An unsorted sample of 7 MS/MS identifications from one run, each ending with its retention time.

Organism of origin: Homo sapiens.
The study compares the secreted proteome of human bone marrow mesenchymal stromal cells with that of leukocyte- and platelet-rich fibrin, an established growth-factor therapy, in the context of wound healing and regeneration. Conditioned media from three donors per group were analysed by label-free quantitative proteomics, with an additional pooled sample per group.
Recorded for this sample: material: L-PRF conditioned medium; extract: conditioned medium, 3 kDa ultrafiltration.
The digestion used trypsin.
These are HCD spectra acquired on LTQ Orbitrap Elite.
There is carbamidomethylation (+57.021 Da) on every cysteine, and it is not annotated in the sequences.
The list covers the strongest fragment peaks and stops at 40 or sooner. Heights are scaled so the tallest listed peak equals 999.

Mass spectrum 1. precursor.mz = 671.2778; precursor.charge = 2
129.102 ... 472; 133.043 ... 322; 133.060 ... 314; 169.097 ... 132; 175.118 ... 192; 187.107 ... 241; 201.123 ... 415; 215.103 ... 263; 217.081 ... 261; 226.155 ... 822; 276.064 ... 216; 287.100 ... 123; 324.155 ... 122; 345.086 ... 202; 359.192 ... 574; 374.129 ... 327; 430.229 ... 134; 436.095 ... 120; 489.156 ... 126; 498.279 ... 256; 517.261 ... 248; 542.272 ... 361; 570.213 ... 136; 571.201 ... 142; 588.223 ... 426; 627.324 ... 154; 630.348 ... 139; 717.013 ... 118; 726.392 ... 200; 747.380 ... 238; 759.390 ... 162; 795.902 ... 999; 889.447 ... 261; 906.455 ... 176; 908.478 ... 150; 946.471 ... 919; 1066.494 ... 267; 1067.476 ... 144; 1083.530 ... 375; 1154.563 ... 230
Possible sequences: {"DCCFEISAPDK": "confident"}
Annotated peaks:
129.102 → y1-18
133.043 → imm. C(cam)
276.064 → b2
359.192 → y3
430.229 → y4
436.095 → b3
517.261 → y5
630.348 → y6
759.390 → y7
906.455 → y8
1066.494 → y9
Elution time: 61.4 minutes

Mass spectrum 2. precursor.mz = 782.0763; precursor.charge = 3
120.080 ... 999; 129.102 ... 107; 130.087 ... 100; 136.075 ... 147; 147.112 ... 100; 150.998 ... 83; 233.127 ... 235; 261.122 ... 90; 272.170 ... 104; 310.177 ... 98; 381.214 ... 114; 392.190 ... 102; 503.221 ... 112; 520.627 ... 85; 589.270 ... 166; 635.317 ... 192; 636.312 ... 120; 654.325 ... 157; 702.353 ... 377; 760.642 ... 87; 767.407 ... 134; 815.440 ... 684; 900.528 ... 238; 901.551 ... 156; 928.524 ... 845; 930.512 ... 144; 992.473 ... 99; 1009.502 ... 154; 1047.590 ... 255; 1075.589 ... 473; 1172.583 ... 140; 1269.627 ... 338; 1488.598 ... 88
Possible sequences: {"RPYGDILLFPYNQLCLAYK": "confident"}
Annotated peaks:
120.080 → imm. F
129.102 → y1-18
130.087 → y1-17
136.075 → imm. Y
147.112 → y1
233.127 → int. PY-28
261.122 → int. PY
310.177 → y2
381.214 → y3
503.221 → int. PYNQ
589.270 → b5
635.317 → y10^2
654.325 → y5
702.353 → b6
767.407 → y6
815.440 → b7
900.528 → a8
928.524 → b8
992.473 → y8-17
1009.502 → y8
1047.590 → a9
1075.589 → b9
1172.583 → y9
1269.627 → y10
Elution time: 132.5 minutes

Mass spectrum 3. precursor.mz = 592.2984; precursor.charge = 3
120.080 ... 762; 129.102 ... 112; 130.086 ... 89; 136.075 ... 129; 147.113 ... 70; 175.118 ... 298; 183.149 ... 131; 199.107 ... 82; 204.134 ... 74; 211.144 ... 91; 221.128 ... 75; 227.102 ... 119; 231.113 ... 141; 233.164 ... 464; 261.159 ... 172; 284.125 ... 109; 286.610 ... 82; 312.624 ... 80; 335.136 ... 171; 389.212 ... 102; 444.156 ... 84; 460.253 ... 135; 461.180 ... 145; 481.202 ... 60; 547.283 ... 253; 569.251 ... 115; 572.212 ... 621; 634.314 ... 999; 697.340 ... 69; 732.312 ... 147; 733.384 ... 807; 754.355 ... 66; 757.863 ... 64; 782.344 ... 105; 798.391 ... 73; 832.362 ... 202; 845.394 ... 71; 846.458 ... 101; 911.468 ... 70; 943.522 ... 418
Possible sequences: {"FLPEGCQPLVSSAVDR": "confident"}
Annotated peaks:
120.080 → imm. F
175.118 → y1
183.149 → int. LP-28
199.107 → int. PE-28
211.144 → int. LP
227.102 → int. PE
233.164 → a2
261.159 → b2
284.125 → int. PEG
389.212 → y3
444.156 → int. PEGC
460.253 → y4
547.283 → y5
572.212 → int. PEGCQ
634.314 → y6
733.384 → y7
757.863 → y14^2
832.362 → b7
846.458 → y8
943.522 → y9
Elution time: 80.4 minutes

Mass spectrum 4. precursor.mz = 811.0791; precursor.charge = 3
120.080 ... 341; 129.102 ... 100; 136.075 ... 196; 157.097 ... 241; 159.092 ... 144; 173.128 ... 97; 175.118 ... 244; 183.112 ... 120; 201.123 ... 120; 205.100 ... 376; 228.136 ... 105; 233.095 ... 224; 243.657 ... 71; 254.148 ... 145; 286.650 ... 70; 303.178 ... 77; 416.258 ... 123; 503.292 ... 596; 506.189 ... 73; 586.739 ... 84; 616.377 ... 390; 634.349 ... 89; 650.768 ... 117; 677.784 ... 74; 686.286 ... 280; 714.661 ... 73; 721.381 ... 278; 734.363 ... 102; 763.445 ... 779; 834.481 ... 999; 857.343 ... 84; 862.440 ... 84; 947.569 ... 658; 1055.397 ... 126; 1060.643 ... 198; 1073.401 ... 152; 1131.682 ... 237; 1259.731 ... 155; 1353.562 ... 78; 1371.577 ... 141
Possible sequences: {"TMADSSYTSEVQAILAFLSLQR": "confident"}
Annotated peaks:
120.080 → imm. F
136.075 → imm. Y
173.128 → int. LS-28
175.118 → y1
183.112 → int. LS-18
201.123 → int. LS
205.100 → a2
228.136 → int. VQ
233.095 → b2
303.178 → y2
416.258 → y3
503.292 → y4
506.189 → b5
616.377 → y5
763.445 → y6
834.481 → y7
857.343 → b8
947.569 → y8
1055.397 → b10-18
1060.643 → y9
1073.401 → b10
1131.682 → y10
1259.731 → y11
1353.562 → b13-18
1371.577 → b13
Elution time: 172.1 minutes

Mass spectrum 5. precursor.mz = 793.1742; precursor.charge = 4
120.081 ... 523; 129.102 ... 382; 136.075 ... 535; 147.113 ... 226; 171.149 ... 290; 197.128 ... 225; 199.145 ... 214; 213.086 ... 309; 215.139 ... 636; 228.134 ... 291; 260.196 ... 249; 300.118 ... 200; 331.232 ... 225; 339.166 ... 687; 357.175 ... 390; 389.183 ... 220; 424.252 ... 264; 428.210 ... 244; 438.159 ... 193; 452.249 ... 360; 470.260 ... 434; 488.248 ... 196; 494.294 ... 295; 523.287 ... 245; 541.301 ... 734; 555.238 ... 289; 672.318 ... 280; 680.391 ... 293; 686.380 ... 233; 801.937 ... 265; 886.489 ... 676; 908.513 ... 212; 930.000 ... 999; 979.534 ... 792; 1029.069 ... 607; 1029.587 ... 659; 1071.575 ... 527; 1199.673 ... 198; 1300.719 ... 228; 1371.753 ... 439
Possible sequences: {"EINLAPDSSSVVVSGLMVATKYEVSVYALK": "confident"}
Annotated peaks:
129.102 → y1-18
136.075 → imm. Y
147.113 → y1
171.149 → int. VV-28
199.145 → int. VV
213.086 → int. PD
215.139 → a2
228.134 → int. IN
260.196 → y2
300.118 → int. PDS
331.232 → y3
339.166 → b3-18
357.175 → b3
389.183 → int. SGLM
452.249 → b4-18
470.260 → b4
494.294 → y4
523.287 → b5-18
541.301 → b5
680.391 → y6
686.380 → y12^2
886.489 → y16^2
908.513 → y8
930.000 → y17^2
979.534 → y18^2
1029.069 → y19^2
1071.575 → y9
1199.673 → y10
1300.719 → y11
1371.753 → y12
Elution time: 155.7 minutes

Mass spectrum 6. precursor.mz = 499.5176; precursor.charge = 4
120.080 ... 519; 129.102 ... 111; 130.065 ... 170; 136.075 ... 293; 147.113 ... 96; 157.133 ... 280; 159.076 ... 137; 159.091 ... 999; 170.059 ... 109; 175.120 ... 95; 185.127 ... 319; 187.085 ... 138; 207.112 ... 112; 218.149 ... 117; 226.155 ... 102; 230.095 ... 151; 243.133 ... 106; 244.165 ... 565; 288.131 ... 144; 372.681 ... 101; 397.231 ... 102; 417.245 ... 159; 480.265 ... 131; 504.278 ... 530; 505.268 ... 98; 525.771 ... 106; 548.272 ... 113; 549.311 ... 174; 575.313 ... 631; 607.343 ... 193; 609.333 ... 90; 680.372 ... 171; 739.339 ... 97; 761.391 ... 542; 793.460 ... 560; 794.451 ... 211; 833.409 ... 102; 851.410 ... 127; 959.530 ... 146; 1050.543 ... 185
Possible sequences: {"LAVTTHGLPCLAWASAQAK": "confident"}
Annotated peaks:
129.102 → y1-18
147.113 → y1
157.133 → a2
159.076 → int. AS
159.091 → imm. W
185.127 → b2
218.149 → y2
372.681 → y7-17^2
397.231 → b8^2
417.245 → y4
504.278 → y5
525.771 → b10^2
575.313 → y6
680.372 → b7
761.391 → y7
793.460 → b8
1050.543 → b10
Elution time: 90.2 minutes

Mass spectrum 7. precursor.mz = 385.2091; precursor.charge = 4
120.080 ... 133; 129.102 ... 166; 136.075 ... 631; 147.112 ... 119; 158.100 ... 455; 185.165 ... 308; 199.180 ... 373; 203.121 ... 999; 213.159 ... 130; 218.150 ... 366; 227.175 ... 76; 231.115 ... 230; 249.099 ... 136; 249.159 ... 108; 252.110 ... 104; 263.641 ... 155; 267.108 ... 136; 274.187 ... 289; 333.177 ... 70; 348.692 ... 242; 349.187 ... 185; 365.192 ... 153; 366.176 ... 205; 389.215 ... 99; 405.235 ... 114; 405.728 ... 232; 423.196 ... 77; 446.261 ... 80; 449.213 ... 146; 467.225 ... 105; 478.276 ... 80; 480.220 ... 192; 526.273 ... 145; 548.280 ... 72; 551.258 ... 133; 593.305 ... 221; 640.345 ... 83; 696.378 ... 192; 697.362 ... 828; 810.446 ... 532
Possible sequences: {"EHVTVYLGLHDVR": "confident"}
Annotated peaks:
136.075 → imm. Y
249.099 → b2-18
263.641 → y4^2
267.108 → b2
274.187 → y2
348.692 → y6^2
366.176 → b3
389.215 → y3
405.235 → y7^2
423.196 → int. GLHD
449.213 → b4-18
467.225 → b4
526.273 → y4
548.280 → b5-18
696.378 → y6
Elution time: 47.2 minutes